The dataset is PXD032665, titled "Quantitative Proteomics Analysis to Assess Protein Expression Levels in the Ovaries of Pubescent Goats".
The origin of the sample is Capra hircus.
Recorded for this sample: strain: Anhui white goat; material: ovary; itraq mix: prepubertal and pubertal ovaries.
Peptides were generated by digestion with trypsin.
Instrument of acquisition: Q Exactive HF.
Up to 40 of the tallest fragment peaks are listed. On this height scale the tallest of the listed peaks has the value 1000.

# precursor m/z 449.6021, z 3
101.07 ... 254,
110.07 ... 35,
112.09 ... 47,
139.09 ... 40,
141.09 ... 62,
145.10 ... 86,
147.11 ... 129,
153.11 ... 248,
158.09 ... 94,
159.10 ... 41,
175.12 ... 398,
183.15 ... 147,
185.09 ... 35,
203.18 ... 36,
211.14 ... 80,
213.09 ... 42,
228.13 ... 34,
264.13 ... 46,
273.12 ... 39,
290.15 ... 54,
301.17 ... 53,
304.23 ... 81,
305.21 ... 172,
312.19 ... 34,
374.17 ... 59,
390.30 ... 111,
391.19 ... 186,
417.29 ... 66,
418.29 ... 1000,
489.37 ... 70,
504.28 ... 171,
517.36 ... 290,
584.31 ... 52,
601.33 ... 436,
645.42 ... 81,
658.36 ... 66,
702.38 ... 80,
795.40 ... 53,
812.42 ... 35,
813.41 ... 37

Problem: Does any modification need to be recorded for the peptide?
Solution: Yes. On the peptide: an iTRAQ 8-plex tag on the N-terminus.

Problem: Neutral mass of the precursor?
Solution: Applying (m/z − 1.00728) × 3 yields 1345.784 Da.

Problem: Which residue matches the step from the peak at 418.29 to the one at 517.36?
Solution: The gap amounts to 99.07; the matching residue is valine (V) at residue mass 99.07.

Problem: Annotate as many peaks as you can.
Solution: 101.07 imm Q, 112.09 imm R-NH3, 158.09 y1-NH3, 175.12 y1, 183.15 internal PL-CO, 211.14 internal PL, 228.13 internal VQ, 273.12 y2-NH3, 290.15 y2, 301.17 y5^2, 312.19 internal TPL, 374.17 y3-NH3, 390.30 a1, 391.19 y3, 418.29 b1, 489.37 a2, 504.28 y4, 517.36 b2, 584.31 y5-NH3, 601.33 y5, 645.42 b3, 702.38 y6, 812.42 y7-H2O, 813.41 y7-NH3

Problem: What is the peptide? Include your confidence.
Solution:
* [iTRAQ8plex]-LVQTPLTDR [99%]